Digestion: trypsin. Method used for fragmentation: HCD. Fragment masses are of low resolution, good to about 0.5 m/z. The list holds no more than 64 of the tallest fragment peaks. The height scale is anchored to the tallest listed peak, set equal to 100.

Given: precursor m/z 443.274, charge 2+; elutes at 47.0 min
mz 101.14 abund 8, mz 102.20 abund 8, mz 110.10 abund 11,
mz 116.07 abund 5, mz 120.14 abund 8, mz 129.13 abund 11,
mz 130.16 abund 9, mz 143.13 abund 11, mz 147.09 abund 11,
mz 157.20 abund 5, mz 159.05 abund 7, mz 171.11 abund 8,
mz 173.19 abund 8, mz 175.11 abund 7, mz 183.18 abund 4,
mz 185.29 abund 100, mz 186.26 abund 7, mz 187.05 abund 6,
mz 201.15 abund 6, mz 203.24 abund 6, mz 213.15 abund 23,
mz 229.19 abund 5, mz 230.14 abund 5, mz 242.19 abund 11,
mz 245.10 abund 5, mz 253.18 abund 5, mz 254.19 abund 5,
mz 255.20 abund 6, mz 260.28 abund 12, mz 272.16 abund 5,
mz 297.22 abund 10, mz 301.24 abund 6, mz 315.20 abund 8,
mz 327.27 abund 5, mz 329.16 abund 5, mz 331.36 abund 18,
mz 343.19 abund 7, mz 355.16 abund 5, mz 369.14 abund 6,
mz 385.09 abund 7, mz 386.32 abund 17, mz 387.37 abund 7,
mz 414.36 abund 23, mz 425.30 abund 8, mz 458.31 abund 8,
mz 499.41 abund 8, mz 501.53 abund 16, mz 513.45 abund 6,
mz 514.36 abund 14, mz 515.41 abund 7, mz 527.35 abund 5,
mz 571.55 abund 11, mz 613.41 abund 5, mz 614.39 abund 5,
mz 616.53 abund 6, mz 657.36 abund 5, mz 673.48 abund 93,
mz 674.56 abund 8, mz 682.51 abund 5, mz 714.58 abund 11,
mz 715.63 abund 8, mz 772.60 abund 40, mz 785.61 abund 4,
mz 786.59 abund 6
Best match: IVGDGIAIK, 90%; alternatively SPSIQLIK, 5%
Another sequence also explains some of the peaks.
Mods: none; Chemical formula: C40H72N10O12; Matched intensity: 51%; Precursor neutral mass: 884.533 Da; Order not fixed by the main ion series: G5-I6
Peaks accounted for for the leading candidate:
| m/z | ion |
|---|---|
| 185.29 | a2+ |
| 673.48 | y7+ |
| 772.60 | y8+ |
| 213.15 | b2+ |
| 414.36 | a5+ |
| 331.36 | y3+ |
| 501.53 | y5+ |
| 260.28 | y2+ |
| 242.19 | a3+ or y2-H2O+ |
| 147.09 | y1+ |
| 129.13 | y1-H2O+ |
| 674.56 | y7+ isotope |
| 616.53 | y6+ |